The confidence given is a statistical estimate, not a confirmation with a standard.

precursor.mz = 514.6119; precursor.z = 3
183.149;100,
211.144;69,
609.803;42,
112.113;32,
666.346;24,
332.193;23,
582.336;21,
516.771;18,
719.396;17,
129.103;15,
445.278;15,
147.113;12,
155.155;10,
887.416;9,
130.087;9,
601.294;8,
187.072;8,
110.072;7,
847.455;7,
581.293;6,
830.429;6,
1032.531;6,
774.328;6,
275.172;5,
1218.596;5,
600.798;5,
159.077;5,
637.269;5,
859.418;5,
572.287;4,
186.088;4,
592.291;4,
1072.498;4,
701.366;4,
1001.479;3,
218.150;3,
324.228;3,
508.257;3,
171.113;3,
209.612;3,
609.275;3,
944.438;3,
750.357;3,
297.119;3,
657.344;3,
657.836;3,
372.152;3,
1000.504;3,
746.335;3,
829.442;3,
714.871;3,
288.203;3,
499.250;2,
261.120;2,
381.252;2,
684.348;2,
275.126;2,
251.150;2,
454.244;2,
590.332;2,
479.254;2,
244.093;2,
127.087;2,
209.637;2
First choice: (+26)-LAIGEGQQHHLGGAK (0.70)
Explained peaks: imm. H at 110.072; a1 at 112.113; y1-H2O at 129.103; y1-NH3 at 130.087; y1 at 147.113; int. GE-CO at 159.077; int. IG at 171.113; a2 at 183.149; int. GQ at 186.088; int. GE at 187.072; b2 at 211.144; y2 at 218.150; int. GEG at 244.093; int. HL at 251.150; int. HH at 275.126; y3 at 275.172; b3 at 324.228; y4 at 332.193; int. GEGQ at 372.152; b4 at 381.252; y5 at 445.278; y10-NH3(2+) at 508.257; y10(2+) at 516.771; y11-H2O(2+) at 572.287; y11(2+) at 581.293; y6 at 582.336; y12-H2O(2+) at 600.798; y12-NH3(2+) at 601.294; y12(2+) at 609.803; y13-H2O(2+) at 657.344; y13-NH3(2+) at 657.836; y13(2+) at 666.346; y7 at 719.396; y8-NH3 at 830.429; y8 at 847.455; y10 at 1032.531; y12 at 1218.596

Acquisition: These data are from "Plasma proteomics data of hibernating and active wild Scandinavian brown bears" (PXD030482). The specimen is from Ursus arctos arctos. Protein digestion was performed with trypsin. Acquired on Q Exactive HF with HCD.